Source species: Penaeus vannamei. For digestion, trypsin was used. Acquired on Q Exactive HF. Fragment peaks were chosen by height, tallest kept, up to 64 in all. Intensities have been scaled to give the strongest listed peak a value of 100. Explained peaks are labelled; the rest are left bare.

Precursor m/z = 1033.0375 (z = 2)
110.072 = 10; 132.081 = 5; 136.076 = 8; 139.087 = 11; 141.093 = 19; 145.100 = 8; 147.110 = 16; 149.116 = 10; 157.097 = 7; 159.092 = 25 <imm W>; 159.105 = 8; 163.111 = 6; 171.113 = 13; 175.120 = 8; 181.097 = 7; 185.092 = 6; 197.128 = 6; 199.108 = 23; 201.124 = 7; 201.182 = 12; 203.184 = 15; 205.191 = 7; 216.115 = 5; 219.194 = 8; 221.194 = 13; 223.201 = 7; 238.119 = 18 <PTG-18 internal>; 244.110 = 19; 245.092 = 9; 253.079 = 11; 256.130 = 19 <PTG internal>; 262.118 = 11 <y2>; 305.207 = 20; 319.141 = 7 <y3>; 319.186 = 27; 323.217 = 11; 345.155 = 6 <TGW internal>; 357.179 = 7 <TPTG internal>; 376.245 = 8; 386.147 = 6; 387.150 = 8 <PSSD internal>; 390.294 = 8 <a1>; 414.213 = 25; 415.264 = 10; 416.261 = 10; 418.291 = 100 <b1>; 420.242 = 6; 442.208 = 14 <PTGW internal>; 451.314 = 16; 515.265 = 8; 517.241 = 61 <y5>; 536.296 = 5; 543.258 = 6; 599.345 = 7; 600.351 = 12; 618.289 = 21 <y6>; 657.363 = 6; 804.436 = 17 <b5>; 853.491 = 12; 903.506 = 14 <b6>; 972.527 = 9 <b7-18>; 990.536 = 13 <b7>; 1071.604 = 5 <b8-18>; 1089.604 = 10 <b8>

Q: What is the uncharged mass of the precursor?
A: In daltons, 2064.060, from (m/z − 1.00728) × 2.

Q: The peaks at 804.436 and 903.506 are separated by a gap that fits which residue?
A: gap=99.070; residue=valine (V); residue mass=99.068

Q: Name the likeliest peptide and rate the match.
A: [iTRAQ8plex]-LPSSDVSVGTTVTPTGWG - near certain

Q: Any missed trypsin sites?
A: The peptide contains none.